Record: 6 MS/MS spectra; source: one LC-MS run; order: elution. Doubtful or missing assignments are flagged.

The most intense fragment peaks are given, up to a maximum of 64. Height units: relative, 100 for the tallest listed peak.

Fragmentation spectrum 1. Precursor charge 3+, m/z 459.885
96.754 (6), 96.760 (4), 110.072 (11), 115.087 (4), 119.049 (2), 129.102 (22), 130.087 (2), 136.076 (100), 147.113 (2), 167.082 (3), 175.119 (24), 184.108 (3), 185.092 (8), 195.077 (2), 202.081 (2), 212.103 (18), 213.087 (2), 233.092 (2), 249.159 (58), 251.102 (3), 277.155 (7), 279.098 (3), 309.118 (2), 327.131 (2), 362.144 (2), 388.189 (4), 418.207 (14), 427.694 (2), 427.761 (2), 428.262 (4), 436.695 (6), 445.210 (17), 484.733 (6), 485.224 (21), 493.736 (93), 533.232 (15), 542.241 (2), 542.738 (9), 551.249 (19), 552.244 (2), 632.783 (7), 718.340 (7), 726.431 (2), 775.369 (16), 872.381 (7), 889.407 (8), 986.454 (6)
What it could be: {"LYDPNGGKDNER": 0.99}
Formula: C57H88N18O22; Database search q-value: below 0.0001
Peak identities: imm Y at 136.076 | y(1) at 175.119 | internal PN-CO at 184.108 | internal DP-CO at 185.092 | internal PN at 212.103 | internal DP at 213.087 | a(2) at 249.159 | internal YD-CO at 251.102 | b(2) at 277.155 | internal YD at 279.098 | internal DPN at 327.131 | y(7)²⁺ at 388.189 | y(3) at 418.207 | y(8)-NH3²⁺ at 436.695 | y(8)²⁺ at 445.210 | y(9)-H2O²⁺ at 484.733 | y(9)-NH3²⁺ at 485.224 | y(9)²⁺ at 493.736 | y(4) at 533.232 | y(10)-H2O²⁺ at 542.241 | y(10)-NH3²⁺ at 542.738 | y(10)²⁺ at 551.249 | y(11)²⁺ at 632.783 | y(6) at 718.340 | y(7) at 775.369 | y(8)-NH3 at 872.381 | y(8) at 889.407 | y(9) at 986.454

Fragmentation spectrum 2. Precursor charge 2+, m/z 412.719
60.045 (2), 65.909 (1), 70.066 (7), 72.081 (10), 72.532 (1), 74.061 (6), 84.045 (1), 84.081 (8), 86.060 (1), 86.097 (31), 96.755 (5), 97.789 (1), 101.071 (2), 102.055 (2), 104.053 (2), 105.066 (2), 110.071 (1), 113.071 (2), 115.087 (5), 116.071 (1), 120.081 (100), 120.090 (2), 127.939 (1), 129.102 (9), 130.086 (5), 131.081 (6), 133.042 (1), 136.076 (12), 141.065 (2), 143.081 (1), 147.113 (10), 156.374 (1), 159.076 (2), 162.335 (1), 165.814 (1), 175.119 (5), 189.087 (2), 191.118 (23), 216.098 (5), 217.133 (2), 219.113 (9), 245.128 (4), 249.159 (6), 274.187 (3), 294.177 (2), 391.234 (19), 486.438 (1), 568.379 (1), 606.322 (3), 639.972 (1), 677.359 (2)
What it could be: {"FASQPFK": 0.98}
Formula: C40H57N9O10; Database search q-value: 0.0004
Peak identities: imm S at 60.045 | imm P at 70.066 | imm Q-NH3 at 84.045 | imm K-NH3 at 84.081 | imm Q at 101.071 | imm F at 120.081 | y(1)-H2O at 129.102 | y(1)-NH3 at 130.086 | internal AS-CO at 131.081 | internal AS-H2O at 141.065 | y(1) at 147.113 | internal AS at 159.076 | a(2) at 191.118 | internal SQ at 216.098 | internal PF-CO at 217.133 | b(2) at 219.113 | internal PF at 245.128 | y(2) at 294.177 | y(3) at 391.234 | y(5) at 606.322 | y(6) at 677.359

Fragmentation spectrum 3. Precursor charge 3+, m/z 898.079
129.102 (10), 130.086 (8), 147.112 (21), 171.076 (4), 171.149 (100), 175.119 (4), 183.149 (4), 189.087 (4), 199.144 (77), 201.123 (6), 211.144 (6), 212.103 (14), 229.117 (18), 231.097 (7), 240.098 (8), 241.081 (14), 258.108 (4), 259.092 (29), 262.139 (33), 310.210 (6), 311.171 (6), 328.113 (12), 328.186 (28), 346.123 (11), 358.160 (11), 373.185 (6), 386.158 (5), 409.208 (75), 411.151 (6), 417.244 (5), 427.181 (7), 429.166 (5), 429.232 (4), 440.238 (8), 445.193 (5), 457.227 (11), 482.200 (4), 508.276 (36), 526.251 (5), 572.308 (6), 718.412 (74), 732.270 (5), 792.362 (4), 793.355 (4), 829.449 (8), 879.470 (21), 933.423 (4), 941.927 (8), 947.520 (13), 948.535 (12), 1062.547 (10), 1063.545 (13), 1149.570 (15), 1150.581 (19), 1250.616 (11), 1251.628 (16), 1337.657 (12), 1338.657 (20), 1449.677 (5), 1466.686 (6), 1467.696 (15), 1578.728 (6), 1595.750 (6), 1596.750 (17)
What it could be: {"QQENPNVPFQNTDGEDPHEVIER": 0.60}
Peak identities: y(1) at 175.119 | b(2)-NH3 at 240.098 | y(3) at 417.244 | y(7)²⁺ at 440.238 | b(4)-H2O at 482.200 | b(7)-H2O at 792.362 | b(7)-NH3 at 793.355 | y(7) at 879.470 | y(16)-NH3²⁺ at 933.423 | y(16)²⁺ at 941.927
Further peaks fit a co-eluting peptide: VVEESTSDTQPIVFDK (2+), giving y(1) at 147.112 | b(2) at 199.144 | y(2) at 262.139 | b(3) at 328.186 | y(3) at 409.208 | b(4) at 457.227 | y(4) at 508.276 | y(6) at 718.412 | y(8) at 947.520 | y(9) at 1062.547 | y(10) at 1149.570 | y(12) at 1337.657 | y(14) at 1595.750

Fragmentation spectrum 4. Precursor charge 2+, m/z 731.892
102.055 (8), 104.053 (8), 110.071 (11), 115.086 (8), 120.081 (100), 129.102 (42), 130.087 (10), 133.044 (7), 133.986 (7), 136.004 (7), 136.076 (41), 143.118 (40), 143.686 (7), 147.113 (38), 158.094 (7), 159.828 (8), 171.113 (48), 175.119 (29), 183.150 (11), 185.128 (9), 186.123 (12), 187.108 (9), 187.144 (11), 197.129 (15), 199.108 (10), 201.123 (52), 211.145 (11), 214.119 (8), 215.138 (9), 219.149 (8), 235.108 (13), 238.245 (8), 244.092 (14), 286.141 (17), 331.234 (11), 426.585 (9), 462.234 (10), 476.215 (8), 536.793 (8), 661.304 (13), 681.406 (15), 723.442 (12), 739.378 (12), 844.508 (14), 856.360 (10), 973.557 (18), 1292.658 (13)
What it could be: {"VADGFEIASEIALK": 0.90}
Formula: C66H107N15O22; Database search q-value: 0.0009
Peak identities: imm E at 102.055 | imm F at 120.081 | y(1)-H2O at 129.102 | y(1)-NH3 at 130.087 | a(2) at 143.118 | y(1) at 147.113 | b(2) at 171.113 | internal ADG at 244.092 | b(3) at 286.141 | y(3) at 331.234 | y(8) at 844.508 | y(9) at 973.557

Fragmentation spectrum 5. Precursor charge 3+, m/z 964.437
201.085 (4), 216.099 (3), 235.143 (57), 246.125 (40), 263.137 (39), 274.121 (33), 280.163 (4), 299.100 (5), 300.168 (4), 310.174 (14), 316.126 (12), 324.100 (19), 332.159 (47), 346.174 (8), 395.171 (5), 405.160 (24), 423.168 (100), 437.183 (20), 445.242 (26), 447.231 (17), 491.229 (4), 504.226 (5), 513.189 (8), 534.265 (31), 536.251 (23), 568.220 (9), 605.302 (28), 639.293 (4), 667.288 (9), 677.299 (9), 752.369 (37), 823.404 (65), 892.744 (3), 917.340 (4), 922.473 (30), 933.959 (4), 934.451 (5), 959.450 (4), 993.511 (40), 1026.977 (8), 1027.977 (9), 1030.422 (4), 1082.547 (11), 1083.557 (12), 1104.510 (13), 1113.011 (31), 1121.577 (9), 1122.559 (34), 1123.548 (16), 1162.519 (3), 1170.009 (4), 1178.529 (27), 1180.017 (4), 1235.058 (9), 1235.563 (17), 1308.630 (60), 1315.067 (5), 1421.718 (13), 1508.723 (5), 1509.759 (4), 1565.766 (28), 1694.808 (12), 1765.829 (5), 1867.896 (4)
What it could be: {"VYC[+57.0215]LMGDGETAEGSIWEAVAFASHYK": 0.99}
Formula: C129H187N31O41S2; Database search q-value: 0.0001
Peak identities: internal AE at 201.085 | a(2) at 235.143 | internal C[+57.0215]L-CO at 246.125 | b(2) at 263.137 | internal C[+57.0215]L at 274.121 | internal IW at 300.168 | y(2) at 310.174 | internal WE at 316.126 | internal YC[+57.0215] at 324.100 | a(3) at 395.171 | b(3)-H2O at 405.160 | b(3) at 423.168 | internal YC[+57.0215]L at 437.183 | y(3) at 447.231 | y(4) at 534.265 | b(4) at 536.251 | internal YC[+57.0215]LM at 568.220 | y(5) at 605.302 | a(5) at 639.293 | b(5) at 667.288 | y(6) at 752.369 | y(7) at 823.404 | y(8) at 922.473 | y(17)²⁺ at 933.959 | y(9) at 993.511 | y(19)²⁺ at 1026.977 | y(21)²⁺ at 1113.011 | y(10) at 1122.559 | y(22)-NH3²⁺ at 1170.009 | y(22)²⁺ at 1178.529 | y(23)²⁺ at 1235.058 | y(23)²⁺ M+1 at 1235.563 | y(11) at 1308.630 | y(24)²⁺ at 1315.067 | y(12) at 1421.718 | y(14) at 1565.766 | y(15) at 1694.808 | y(16) at 1765.829

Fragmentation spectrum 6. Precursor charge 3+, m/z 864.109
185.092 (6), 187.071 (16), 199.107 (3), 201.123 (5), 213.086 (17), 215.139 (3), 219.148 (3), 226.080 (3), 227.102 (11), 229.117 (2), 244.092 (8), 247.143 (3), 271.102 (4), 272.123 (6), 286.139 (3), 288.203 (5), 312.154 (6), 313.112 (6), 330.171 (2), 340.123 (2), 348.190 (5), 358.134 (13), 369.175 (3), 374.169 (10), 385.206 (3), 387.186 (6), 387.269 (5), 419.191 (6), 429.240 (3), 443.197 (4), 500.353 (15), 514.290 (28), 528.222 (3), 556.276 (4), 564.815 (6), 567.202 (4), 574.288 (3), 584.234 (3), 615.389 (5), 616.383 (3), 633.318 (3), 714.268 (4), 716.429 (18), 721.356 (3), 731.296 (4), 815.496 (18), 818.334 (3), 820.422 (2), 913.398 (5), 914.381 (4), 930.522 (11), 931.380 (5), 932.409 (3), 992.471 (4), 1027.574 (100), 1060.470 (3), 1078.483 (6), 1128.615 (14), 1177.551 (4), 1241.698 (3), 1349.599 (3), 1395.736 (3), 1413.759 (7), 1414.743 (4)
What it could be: {"DAGNPEFSIFVGDLTPDVTDLVLR": 0.99}
Formula: C116H180N28O39; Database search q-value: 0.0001
Peak identities: internal PD-CO at 185.092 | b(2) at 187.071 | internal TP at 199.107 | internal SI at 201.123 | internal PD at 213.086 | internal LT at 215.139 | internal FV-CO at 219.148 | b(3)-H2O at 226.080 | internal PE at 227.102 | internal DL at 229.117 | b(3) at 244.092 | internal FV at 247.143 | internal VGD at 272.123 | internal GDL at 286.139 | y(2) at 288.203 | internal PDV at 312.154 | b(4)-H2O at 340.123 | internal FSI at 348.190 | b(4) at 358.134 | internal PEF at 374.169 | internal VGDL at 385.206 | internal GDLT at 387.186 | y(3) at 387.269 | internal FVGD at 419.191 | y(4) at 500.353 | y(9)²⁺ at 514.290 | y(10)²⁺ at 564.815 | b(6)-NH3 at 567.202 | internal PEFSI at 574.288 | b(6) at 584.234 | y(5) at 615.389 | b(7)-NH3 at 714.268 | y(6) at 716.429 | internal PEFSIF at 721.356 | b(7) at 731.296 | y(7) at 815.496 | b(8) at 818.334 | b(9)-H2O at 913.398 | b(9)-NH3 at 914.381 | y(8) at 930.522 | y(9) at 1027.574 | b(10)-H2O at 1060.470 | b(10) at 1078.483 | y(10) at 1128.615 | b(11) at 1177.551 | y(11) at 1241.698 | b(13) at 1349.599 | y(13)-H2O at 1395.736 | y(13) at 1413.759

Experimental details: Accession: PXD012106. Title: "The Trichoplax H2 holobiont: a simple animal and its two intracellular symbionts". Organism: Trichoplax sp. H2. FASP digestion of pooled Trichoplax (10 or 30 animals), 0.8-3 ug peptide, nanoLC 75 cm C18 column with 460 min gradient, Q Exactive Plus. Protein digestion was performed with trypsin. The experiment used HCD for fragmentation.